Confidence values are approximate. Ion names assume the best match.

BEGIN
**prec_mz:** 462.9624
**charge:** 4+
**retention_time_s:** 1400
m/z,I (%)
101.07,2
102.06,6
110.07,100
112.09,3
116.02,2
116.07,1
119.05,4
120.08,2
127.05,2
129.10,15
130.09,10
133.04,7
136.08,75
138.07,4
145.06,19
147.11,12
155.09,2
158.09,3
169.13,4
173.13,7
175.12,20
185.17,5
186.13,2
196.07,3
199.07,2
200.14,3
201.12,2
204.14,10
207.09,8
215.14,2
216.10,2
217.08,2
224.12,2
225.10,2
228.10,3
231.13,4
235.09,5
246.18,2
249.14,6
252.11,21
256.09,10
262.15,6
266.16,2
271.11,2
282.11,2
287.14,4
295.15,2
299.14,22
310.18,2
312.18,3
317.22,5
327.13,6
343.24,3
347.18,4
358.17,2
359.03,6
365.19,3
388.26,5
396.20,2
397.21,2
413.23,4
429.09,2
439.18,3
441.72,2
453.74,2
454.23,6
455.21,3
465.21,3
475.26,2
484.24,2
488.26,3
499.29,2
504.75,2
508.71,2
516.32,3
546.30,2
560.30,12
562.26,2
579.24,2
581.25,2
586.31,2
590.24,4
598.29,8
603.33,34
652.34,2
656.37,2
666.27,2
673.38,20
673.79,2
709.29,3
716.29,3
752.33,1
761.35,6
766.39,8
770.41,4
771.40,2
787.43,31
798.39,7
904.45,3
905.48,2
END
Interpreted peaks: y1 +K (147.11) | y2 +V (246.18) | y3 +P (343.24) | y8++ (504.75) | y9++ +D (562.26) | b2 +KH (266.16) | b11++ (673.79) | y1-H2O (129.10) | y1-NH3 (130.09) | b2-NH3 (249.14) | b4-NH3 (465.21) | b6-NH3 (709.29) | imm(E) (102.06) | imm(H) (110.07) | imm(R-NH3) (112.09) | imm(C(cam)) (133.04) | imm(Y) (136.08)
Matches:
#1 KHSEEDDDRYAC[Carbamidomethyl]PVK, 0.99
Modifications: carbamidomethylation on C12
Calculated monoisotopic mass: 1847.8108 Da
Protein's organism: Candida albicans
Measured neutral mass: 1847.820 Da
Order taken from the database: K1-H2, S3-D6, D8-A11
Apparently also in the isolation window: HNIFTHR, 2+, precursor 462.75. Ions: y1 (175.12) | b2 (252.11) | y2 (312.18) | b3 (365.19) | y3 (413.23) | y4 (560.30) | y5 (673.38) | y6 (787.43)

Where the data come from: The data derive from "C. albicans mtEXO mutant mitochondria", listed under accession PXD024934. Taxonomy: Candida albicans. Recorded for this sample: material: isolated mitochondria; extract: FASP trypsin digest. Cleaved with trypsin. Instrument used: LTQ Orbitrap Elite. Fragmentation used: HCD.